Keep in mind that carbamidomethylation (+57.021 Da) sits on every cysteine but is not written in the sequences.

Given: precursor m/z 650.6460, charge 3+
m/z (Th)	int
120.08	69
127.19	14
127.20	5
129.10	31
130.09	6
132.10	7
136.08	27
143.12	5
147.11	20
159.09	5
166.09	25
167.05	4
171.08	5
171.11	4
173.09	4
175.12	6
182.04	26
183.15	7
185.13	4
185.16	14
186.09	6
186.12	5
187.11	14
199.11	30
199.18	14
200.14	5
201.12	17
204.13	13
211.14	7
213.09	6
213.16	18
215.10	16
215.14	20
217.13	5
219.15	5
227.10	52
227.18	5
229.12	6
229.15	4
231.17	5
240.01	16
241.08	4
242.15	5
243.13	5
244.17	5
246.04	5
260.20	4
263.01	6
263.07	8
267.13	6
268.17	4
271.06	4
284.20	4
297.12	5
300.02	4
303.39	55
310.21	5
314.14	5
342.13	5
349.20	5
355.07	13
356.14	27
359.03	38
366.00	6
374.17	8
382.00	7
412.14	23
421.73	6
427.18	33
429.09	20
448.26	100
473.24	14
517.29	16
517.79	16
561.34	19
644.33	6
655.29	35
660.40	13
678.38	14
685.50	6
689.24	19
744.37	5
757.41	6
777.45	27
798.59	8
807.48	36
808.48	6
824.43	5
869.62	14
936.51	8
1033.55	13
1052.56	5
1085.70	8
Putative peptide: DM[+15.9949]PEEALDPEFVIPFGK (almost certain)
Modifications: oxidation on M2 | Theoretical neutral mass: 1948.9128 Da | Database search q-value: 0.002 | Protein: Dipeptidyl peptidase 1 (Pdhb, A0A2B4RCF5) | Protein positions: 212-228 | Termini: one end was not made by the enzyme
Peak labels:
* 120.08 = imm(F)
* 129.10 = y1-H2O
* 130.09 = y1-NH3
* 147.11 = y1
* 186.12 = y2-H2O
* 187.11 = y2-NH3
* 204.13 = y2
* 263.07 = b2
* 310.21 = internal VIP
* 342.13 = internal DPE
* 356.14 = internal PEE
* 374.17 = internal PEF
* 427.18 = internal PEEA
* 448.26 = y4
* 473.24 = internal PEFV
* 517.29 = y9++
* 517.79 = y9++ isotope
* 561.34 = y5
* 655.29 = internal PEEALD
* 660.40 = y6
* 689.24 = b6
* 807.48 = y7
* 936.51 = y8

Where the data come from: Digestion enzyme: trypsin. Method used for fragmentation: HCD.